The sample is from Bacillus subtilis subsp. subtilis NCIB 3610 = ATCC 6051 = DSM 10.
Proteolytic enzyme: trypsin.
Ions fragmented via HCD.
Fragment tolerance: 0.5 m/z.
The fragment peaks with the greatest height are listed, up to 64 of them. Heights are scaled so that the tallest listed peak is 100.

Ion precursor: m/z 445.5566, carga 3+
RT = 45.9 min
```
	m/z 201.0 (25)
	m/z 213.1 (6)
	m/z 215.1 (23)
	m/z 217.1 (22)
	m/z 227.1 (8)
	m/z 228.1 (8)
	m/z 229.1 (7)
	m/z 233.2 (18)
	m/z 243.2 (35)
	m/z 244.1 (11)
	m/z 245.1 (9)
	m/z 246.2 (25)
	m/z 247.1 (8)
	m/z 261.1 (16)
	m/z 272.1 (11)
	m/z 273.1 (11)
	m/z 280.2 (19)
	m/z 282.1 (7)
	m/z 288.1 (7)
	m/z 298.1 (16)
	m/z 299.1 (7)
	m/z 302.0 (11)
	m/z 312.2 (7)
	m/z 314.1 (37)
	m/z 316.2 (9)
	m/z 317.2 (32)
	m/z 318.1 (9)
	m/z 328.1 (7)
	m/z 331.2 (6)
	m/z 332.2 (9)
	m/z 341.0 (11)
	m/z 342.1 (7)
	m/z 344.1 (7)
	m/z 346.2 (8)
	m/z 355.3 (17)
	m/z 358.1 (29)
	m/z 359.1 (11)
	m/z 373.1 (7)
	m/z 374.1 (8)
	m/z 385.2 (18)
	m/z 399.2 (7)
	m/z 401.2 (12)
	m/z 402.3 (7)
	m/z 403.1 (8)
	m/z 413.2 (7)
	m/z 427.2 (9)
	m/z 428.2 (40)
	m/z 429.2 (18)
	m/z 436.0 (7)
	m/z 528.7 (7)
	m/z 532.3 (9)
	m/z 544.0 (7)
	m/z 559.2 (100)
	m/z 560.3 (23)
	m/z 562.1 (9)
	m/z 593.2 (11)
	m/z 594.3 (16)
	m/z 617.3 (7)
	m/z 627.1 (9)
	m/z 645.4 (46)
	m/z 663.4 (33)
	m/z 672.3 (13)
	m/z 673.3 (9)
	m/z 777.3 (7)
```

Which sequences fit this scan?
EMDADTLIEAVK
Chance of being right: 99%
Competing matches: n/a

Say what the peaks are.
  559.2 y5
  243.2 b2-H2O
  663.4 b6
  317.2 y3
  358.1 b3-H2O
  246.2 y2
  560.3 y5 M+1
  261.1 b2
  672.3 y6
  332.2 b6²⁺
  562.1 b5

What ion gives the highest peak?
m/z 559.2 is y5: the last 5 residues (IEAVK), charge 1+.

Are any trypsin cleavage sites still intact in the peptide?
None present.